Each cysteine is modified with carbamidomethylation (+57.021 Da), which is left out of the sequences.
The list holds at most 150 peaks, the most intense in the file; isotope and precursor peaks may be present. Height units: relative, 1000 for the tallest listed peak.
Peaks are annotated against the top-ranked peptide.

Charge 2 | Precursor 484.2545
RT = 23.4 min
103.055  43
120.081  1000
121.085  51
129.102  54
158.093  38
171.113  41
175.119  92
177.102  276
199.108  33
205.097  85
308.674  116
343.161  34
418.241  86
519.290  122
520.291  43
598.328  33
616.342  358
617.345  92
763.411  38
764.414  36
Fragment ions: 175.12 -> y1 +R | 418.24 -> y4 +SGV | 519.29 -> y5 +T | 616.34 -> y6 +P | 308.67 -> y6++ | 763.41 -> y7 +F | 205.10 -> b2 +GF | 158.09 -> y1-NH3 | 598.33 -> y6-H2O | 177.10 -> a2 | 171.11 -> internal PT-CO | 199.11 -> internal PT | 343.16 -> internal PTSG | 120.08 -> immonium F | 121.09 -> immonium F isotope | 520.29 -> y5 isotope | 617.35 -> y6 isotope | 764.41 -> y7 isotope
Candidate: GFFPTSGVR [0.99]
Calculated mass: 966.4923 Da
Precursor error: +2.2 ppm
Bonds covered: 5 of 8
Observed mass: 966.494 Da

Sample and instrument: Proteolytic enzyme: trypsin. Measured on Q Exactive.